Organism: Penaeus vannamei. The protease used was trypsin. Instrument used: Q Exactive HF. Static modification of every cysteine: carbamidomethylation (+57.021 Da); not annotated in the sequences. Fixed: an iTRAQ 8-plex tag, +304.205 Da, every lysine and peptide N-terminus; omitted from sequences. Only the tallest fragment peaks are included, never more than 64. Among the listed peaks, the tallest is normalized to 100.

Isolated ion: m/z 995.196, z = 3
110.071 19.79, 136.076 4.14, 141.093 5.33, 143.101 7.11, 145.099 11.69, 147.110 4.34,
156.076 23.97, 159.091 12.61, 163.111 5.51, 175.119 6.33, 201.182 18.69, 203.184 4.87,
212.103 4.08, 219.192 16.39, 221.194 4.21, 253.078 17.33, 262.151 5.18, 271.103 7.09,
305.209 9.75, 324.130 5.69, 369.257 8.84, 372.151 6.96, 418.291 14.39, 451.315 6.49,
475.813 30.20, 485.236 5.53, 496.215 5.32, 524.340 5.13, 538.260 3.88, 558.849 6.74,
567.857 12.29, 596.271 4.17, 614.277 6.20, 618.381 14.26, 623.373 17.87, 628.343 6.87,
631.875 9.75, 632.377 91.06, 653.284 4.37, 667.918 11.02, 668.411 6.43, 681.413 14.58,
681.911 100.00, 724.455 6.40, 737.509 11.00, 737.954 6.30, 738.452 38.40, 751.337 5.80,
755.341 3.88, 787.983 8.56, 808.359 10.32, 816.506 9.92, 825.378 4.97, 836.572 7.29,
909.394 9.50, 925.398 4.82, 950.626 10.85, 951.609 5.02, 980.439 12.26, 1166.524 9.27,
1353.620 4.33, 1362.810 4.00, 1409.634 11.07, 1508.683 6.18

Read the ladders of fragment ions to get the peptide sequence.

Precursor record: m/z 995.196 | charge 3+ | neutral mass 2982.566 Da.

Take water plus a proton (19.018) as the start and read the y series from the C-terminus:
y1 156.076: +137.058 = H
y2 271.103: +115.027 = D
y3 372.151: +101.048 = T
y4 485.236: +113.085 = L/I
y5 614.277: +129.041 = E
y6 751.337: +137.060 = H
y7 808.359: +57.022 = G
y8 909.394: +101.035 = T
y9 980.439: +71.045 = A
y10 1166.524: +186.085 = W
y12 1409.634: +243.110 = a gap that could be G + W
y13 1508.683: +99.049 = V
Step from the final y ion to the whole peptide (MH+): 1474.89 = a gap (residues unknown)

b fragments, read from the N-terminus, starting with one proton (1.007):
b1 737.509: +736.502 = K(+304.21) with the terminal +304.21
b2 836.572: +99.063 = V
b3 950.626: +114.054 = N
b ion 1362.810: +412.184 = a gap (residues unknown)

From b 1362.810, y 1508.683 and the neutral mass: 113.09 = L/I

These steps get as far as KVN[412.184]LV[243.110]WATGHELTDH, leaving the gaps open. Leu and Ile weigh the same, so both are written L.

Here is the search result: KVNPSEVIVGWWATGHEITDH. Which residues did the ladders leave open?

PSEV weighs 412.196, for the gap of 412.184.
GW weighs 243.101, for the gap of 243.110.
Total: 2982.581 Da calculated, 2982.566 Da from the precursor.

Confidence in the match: 0.99
Peak labels: imm. H (110.071), y1 (156.076), imm. W (159.091), int NP (212.103), y2 (271.103), intact tag (305.209), int GHE (324.130), b1++ (369.257), y3 (372.151), b3++ (475.813), y4 (485.236), b4++ (524.340), b5-H2O++ (558.849), b5++ (567.857), y5-H2O (596.271), y5 (614.277), b6-H2O++ (623.373), b6++ (632.377), b7++ (681.911), b1 (737.509), b8++ (738.452), y6 (751.337), b9++ (787.983), y7 (808.359), b10++ (816.506), b2 (836.572), y8 (909.394), b3 (950.626), y9 (980.439), y10 (1166.524), b7 (1362.810), y12 (1409.634), y13 (1508.683)